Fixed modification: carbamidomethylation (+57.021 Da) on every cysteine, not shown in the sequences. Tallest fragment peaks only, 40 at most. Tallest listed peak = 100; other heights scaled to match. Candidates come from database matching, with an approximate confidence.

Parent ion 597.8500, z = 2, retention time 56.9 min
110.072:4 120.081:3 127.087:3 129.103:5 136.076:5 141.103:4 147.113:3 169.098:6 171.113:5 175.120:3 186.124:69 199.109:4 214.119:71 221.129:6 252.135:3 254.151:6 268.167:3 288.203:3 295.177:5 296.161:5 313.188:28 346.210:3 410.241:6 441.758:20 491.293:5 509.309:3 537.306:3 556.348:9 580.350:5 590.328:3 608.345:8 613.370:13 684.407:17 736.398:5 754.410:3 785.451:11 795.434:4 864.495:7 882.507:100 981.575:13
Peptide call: NVVPTAGPLAQK
How sure: high, 99%
Formula: C53H91N15O16
Calculated mass: 1193.6768 Da
Taxon: Homo sapiens
Measured neutral mass: 1193.685 Da
Order not fixed by the main ion series: N1-V2, A10-Q11
Annotation:
882.507  y9
214.119  b2
186.124  a2
313.188  b3
441.758  y9^2
684.407  y7
981.575  y10
613.370  y6
785.451  y8
556.348  y5
864.495  y9-H2O
410.241  b4
295.177  b3-H2O
736.398  b8
129.103  y1-H2O
296.161  b3-NH3
171.113  internal PT-CO
491.293  y10^2
199.109  internal PT
537.306  internal PTAGPL
268.167  internal GPL
346.210  y3
147.113  y1

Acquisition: The specimen is from Homo sapiens. Note that fragmentation was by HCD.